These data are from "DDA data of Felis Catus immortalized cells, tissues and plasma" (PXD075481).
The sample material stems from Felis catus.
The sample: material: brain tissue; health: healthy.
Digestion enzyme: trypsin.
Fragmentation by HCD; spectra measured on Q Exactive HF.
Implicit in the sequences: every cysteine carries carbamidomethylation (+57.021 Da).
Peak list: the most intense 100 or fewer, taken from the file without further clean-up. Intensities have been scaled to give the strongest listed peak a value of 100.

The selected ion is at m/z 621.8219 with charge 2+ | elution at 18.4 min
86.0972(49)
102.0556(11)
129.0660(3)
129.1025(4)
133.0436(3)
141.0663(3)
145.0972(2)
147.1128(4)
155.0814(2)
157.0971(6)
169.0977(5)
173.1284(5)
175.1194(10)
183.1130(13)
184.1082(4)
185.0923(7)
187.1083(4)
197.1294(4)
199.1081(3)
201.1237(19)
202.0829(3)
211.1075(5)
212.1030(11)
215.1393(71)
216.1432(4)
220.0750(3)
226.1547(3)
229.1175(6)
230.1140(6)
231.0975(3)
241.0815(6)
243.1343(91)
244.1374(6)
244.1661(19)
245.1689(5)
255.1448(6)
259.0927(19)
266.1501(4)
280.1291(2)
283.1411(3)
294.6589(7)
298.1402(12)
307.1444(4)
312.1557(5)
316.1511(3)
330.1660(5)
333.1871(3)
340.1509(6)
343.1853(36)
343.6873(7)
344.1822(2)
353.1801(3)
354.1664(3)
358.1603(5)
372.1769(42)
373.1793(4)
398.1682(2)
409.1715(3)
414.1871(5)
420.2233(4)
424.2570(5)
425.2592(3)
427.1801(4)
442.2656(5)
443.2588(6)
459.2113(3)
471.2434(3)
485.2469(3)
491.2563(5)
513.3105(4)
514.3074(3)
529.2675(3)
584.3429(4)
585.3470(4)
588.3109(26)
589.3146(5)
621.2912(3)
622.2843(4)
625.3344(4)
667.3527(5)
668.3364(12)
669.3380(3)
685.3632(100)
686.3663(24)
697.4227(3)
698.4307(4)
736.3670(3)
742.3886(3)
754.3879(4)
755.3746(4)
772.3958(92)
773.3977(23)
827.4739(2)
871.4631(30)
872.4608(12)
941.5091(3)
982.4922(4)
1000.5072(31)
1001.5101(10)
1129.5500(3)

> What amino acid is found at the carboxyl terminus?
Arginine (R)

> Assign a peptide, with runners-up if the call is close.
LEEVSPPASGTR - high, 99%

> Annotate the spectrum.
imm. L/I: 86.0972
imm. E: 102.0556
internal-SP-CO: 157.0971
internal-PA: 169.0977
y1: 175.1194
internal-SP: 185.0923
internal-VS: 187.1083
internal-EV-CO: 201.1237
internal-EV-H2O: 211.1075
a2: 215.1393
a2 isotope: 216.1432
internal-EV: 229.1175
internal-EE-CO: 231.0975
internal-EE-H2O: 241.0815
b2: 243.1343
b2 isotope: 244.1374
internal-EE: 259.0927
internal-PPA: 266.1501
y6++: 294.6589
internal-EVS-H2O: 298.1402
internal-EVS: 316.1511
y3: 333.1871
internal-EEV-H2O: 340.1509
y7++: 343.1853
y7++ isotope: 343.6873
a3: 344.1822
internal-SPPA: 353.1801
b3-H2O: 354.1664
internal-EEV: 358.1603
b3: 372.1769
b3 isotope: 373.1793
y4: 420.2233
b4: 471.2434
y5: 491.2563
y6: 588.3109
y6 isotope: 589.3146
y7-H2O: 667.3527
y7-NH3: 668.3364
y7-NH3 isotope: 669.3380
y7: 685.3632
y7 isotope: 686.3663
y8-H2O: 754.3879
y8-NH3: 755.3746
y8: 772.3958
y8 isotope: 773.3977
y9: 871.4631
y9 isotope: 872.4608
y10-H2O: 982.4922
y10: 1000.5072
y10 isotope: 1001.5101
y11: 1129.5500